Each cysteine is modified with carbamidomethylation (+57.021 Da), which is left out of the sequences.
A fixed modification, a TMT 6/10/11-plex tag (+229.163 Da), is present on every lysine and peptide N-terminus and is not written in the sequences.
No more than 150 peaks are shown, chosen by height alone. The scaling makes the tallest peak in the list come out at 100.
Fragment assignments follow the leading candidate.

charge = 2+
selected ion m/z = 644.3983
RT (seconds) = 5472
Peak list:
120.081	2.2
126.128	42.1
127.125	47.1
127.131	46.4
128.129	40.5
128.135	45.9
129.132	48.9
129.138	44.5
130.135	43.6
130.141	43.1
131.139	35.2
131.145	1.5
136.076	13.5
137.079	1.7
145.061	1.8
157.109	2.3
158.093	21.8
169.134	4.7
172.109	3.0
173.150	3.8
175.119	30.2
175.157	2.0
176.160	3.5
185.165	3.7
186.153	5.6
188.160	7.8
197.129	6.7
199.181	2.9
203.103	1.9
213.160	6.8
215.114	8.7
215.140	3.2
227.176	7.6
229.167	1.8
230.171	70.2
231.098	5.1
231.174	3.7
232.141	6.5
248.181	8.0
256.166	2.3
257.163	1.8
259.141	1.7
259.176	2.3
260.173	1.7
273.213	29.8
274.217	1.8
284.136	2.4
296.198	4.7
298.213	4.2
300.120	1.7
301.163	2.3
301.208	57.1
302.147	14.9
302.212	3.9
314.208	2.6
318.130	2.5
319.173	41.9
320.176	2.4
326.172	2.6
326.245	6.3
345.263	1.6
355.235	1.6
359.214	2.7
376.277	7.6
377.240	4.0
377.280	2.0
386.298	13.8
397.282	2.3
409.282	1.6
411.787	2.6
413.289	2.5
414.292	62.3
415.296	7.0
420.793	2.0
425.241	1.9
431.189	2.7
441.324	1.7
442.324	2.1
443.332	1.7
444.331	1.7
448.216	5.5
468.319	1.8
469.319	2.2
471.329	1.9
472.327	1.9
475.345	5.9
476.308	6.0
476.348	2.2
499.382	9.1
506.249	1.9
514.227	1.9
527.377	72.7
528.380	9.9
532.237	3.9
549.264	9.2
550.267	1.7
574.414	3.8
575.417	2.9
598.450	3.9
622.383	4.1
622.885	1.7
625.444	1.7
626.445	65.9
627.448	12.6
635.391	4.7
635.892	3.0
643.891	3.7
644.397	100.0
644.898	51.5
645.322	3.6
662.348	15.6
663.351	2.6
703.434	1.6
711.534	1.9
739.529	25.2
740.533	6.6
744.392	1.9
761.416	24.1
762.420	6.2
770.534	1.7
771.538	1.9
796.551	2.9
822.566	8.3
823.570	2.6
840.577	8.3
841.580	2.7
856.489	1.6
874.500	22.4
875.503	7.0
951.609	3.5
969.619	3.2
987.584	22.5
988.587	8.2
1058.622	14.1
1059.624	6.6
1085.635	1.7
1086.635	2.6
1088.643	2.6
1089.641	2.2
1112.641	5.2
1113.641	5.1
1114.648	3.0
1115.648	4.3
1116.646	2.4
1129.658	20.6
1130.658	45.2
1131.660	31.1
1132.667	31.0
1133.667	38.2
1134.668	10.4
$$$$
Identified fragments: y1 (175.119) | y2 (232.141) | y3 (319.173) | y4 (448.216) | y5 (549.264) | y6 (662.348) | y7 (761.416) | y8 (874.500) | y9 (987.584) | b1 (301.208) | b2 (414.292) | b3 (527.377) | b4 (626.445) | b5 (739.529) | b6 (840.577) | b7 (969.619) | y1-H2O (157.109) | y1-NH3 (158.093) | y2-NH3 (215.114) | y3-H2O (301.163) | y3-NH3 (302.147) | y4-NH3 (431.189) | y5-NH3 (532.237) | y7-NH3 (744.392) | y8-H2O (856.489) | b6-H2O (822.566) | b7-H2O (951.609) | a1 (273.213) | a2 (386.298) | a3 (499.382) | a4 (598.450) | a5 (711.534) | prec-H2O²⁺ (635.391) | prec²⁺ (644.397) | internal-SG (145.061) | internal-IV-CO (185.165) | internal-LT-H2O (197.129) | internal-LI-CO (199.181) | internal-TE-CO (203.103) | internal-IV (213.160) | internal-LT (215.140) | internal-LI (227.176) | internal-TE (231.098) | internal-VLT-H2O (296.198) | internal-TES-H2O (300.120) | internal-VLT (314.208) | internal-TES (318.130) | internal-LIV (326.245) | tag ion (230.171) | reporter ion (126.128) | reporter ion (127.125) | reporter ion (127.131) | reporter ion (128.129) | reporter ion (128.135) | reporter ion (129.132) | reporter ion (129.138) | reporter ion (130.135) | reporter ion (130.141) | reporter ion (131.139) | reporter ion (131.145) | tag ion isotope (231.174) | a1 isotope (274.217) | b1 isotope (302.212) | y3 isotope (320.176) | b2 isotope (415.296) | b3 isotope (528.380) | y5 isotope (550.267) | b4 isotope (627.448) | prec-H2O²⁺ isotope (635.892) | prec²⁺ isotope (644.898) | y6 isotope (663.351) | b5 isotope (740.533) | y7 isotope (762.420) | b6-H2O isotope (823.570) | b6 isotope (841.580) | y8 isotope (875.503) | y9 isotope (988.587)
Putative peptide: ALIVLTESGR
P(correct): 99%
Chemical formula: C54[13C]4H103N14[15N]O17
Precursor mass error: +4.6 ppm
Bond coverage: 9 of 9
Source protein: Isoform M1 of Pyruvate kinase PKM (Pkm, P52480-2)
Location: 427-436
Neutral mass: 1286.782 Da
Peptide ends: one end was not made by the enzyme
Order not fixed by the main ion series: none

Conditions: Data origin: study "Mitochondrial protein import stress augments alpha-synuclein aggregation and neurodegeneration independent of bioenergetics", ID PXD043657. The sample comes from Mus musculus. Recorded for this sample: material: spinal cord, Triton X-100 insoluble fraction; extract: 0.5% Triton X-100 insoluble fraction. Protein digestion was performed with trypsin. The mass spectrometer used for acquisition was Orbitrap Fusion Lumos.